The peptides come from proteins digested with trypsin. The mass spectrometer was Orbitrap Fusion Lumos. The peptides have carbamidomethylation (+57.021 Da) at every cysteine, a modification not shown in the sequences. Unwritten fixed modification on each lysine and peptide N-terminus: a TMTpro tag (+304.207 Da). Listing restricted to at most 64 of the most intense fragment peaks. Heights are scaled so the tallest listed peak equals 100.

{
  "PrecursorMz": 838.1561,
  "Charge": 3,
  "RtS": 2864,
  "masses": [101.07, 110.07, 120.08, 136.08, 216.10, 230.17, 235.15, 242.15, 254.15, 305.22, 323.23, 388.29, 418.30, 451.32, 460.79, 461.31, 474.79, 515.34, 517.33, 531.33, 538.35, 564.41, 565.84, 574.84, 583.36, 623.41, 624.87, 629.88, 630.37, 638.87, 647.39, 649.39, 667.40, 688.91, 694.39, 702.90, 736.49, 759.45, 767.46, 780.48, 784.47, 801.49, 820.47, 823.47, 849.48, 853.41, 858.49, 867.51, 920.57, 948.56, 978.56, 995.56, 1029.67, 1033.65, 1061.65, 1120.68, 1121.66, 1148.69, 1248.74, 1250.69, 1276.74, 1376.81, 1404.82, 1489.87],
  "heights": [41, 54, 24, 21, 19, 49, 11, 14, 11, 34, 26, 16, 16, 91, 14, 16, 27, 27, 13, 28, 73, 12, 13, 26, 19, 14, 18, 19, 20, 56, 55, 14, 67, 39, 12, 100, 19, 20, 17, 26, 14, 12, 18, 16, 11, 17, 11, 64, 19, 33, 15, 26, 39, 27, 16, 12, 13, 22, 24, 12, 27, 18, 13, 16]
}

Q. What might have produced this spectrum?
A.
* RPTAAFISQQLQSLESK (99%)

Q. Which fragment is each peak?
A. b10(2+) (702.90) | y1 (451.32) | y2 (538.35) | y3 (667.40) | y5 (867.51) | b9(2+) (638.87) | immonium Q (101.07) | whole tag (305.22) | b6 (948.56) | b7(2+) (531.33) | b9 (1276.74) | a7 (1033.65) | b6(2+) (474.79) | b8(2+) (574.84) | y4 (780.48) | y6 (995.56) | immonium F (120.08) | a9 (1248.74) | b8 (1148.69) | b11(2+) (759.45) | b9-NH3(2+) (630.37) | b9-H2O(2+) (629.88) | int. SQ (216.10) | a6 (920.57) | b7 (1061.65) | b12(2+) (823.47) | b1 (461.31) | y6-NH3 (978.56) | int. QL (242.15) | y3-H2O (649.39) | b5-NH3 (784.47) | b8-H2O(2+) (565.84) | b5 (801.49) | b10-NH3(2+) (694.39) | b13-NH3(2+) (858.49)

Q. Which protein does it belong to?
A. Adhesion G-protein coupled receptor G1 (Adgrg1, Q8K209), residues 199 to 215.

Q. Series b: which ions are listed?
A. b1, b5, b6, b7, b8, b9, b10, b11 and b12.

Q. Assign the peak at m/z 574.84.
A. m/z 574.84 is b8(2+): the first 8 residues (RPTAAFIS), charge 2+.

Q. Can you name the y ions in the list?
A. y1, y2, y3, y4, y5 and y6.